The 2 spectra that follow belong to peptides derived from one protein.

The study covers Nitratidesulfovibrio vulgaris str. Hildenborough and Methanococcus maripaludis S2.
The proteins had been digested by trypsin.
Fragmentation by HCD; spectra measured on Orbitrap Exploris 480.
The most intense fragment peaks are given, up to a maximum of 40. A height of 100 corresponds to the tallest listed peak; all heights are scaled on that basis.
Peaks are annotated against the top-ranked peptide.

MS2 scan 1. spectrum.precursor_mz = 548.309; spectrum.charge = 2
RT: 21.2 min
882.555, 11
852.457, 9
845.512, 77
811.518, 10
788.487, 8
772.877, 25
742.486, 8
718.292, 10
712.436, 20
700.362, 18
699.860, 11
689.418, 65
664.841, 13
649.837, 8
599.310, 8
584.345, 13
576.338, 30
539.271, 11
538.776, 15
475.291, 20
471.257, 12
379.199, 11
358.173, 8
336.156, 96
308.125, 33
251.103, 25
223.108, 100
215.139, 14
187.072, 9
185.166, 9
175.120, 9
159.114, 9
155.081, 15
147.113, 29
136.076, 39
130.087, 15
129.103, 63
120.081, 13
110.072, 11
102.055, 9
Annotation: 147.113 -> y_1; 475.291 -> y_5; 576.338 -> y_6; 689.418 -> y_7; 788.487 -> y_8; 845.512 -> y_9; 251.103 -> b_2; 308.125 -> b_3; 129.103 -> y_1-H2O; 130.087 -> y_1-NH3; 223.108 -> a_2; 215.139 -> int. LT; 136.076 -> imm(Y)
Best candidate: SYGVLTGATVK - 99%

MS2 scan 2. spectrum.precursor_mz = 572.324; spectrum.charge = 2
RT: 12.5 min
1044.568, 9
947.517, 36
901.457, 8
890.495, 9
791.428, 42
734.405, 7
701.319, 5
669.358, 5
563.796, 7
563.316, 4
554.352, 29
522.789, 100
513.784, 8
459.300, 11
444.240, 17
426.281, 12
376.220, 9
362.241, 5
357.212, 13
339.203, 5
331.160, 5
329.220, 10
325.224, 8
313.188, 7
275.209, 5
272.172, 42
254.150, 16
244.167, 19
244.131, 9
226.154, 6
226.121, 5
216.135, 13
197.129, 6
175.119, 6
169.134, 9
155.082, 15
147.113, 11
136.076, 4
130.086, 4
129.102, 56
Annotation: 147.113 -> y_1; 376.220 -> y_3; 734.405 -> y_7; 791.428 -> y_8; 890.495 -> y_9; 947.517 -> y_10; 1044.568 -> y_11; 522.789 -> y_11(2+); 197.129 -> b_2; 254.150 -> b_3; 669.358 -> b_8; 129.102 -> y_1-H2O; 130.086 -> y_1-NH3; 513.784 -> y_11-H2O(2+); 169.134 -> a_2; 226.154 -> a_3; 563.316 -> prec-H2O(2+); 155.082 -> int. PG
Best candidate: VPGVGGTTVTQK - 99%

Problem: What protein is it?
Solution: Adenylate kinase (adkA, Q6LYG0, Methanococcus maripaludis).

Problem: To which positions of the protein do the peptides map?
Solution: VPGVGGTTVTQK (11-22), SYGVLTGATVK (161-171).

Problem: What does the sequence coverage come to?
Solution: 12% of the protein: 23 of 192 residues.